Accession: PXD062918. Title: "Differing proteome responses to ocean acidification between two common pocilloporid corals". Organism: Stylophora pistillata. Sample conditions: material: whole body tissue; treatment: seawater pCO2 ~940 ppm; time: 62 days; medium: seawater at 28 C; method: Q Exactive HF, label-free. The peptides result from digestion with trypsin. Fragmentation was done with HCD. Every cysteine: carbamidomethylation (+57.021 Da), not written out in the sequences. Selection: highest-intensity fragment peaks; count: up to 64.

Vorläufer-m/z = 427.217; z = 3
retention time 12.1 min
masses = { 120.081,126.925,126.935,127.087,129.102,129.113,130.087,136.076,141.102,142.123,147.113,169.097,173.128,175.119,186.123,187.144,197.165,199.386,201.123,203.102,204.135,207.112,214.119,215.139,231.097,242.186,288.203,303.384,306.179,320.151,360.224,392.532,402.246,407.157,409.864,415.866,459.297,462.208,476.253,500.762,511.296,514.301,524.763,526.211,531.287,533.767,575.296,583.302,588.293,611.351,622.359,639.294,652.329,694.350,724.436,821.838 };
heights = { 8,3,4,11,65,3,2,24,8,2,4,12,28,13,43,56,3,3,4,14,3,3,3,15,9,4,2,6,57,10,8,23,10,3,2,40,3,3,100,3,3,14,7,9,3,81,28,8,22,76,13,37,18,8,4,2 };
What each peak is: 175.119: y(1) +R, 288.203: y(2) +L, 402.246: y(3) +N, 531.287: y(4) +E, 694.350: y(5) +Y, 476.253: y(7)²⁺ +TR, 533.767: y(8)²⁺ +D, 583.302: y(9)²⁺ +V, 214.119: b(2) +NV, 524.763: y(8)-H2O²⁺, 186.123: a(2), 407.157: internal YEN, 129.113: R immonium, 136.076: Y immonium
Candidate: NVDTRYENLR [99%]
Modified residues: none
Theoretical neutral mass: 1278.6317 Da
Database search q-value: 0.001
Source protein: Spectrin beta chain, non-erythrocytic 1 (SPTBN1, A0A2B4S1Q1)
Protein positions: 396-405
Neutral mass: 1278.629 Da
Residues whose order the peaks leave open: T4-R5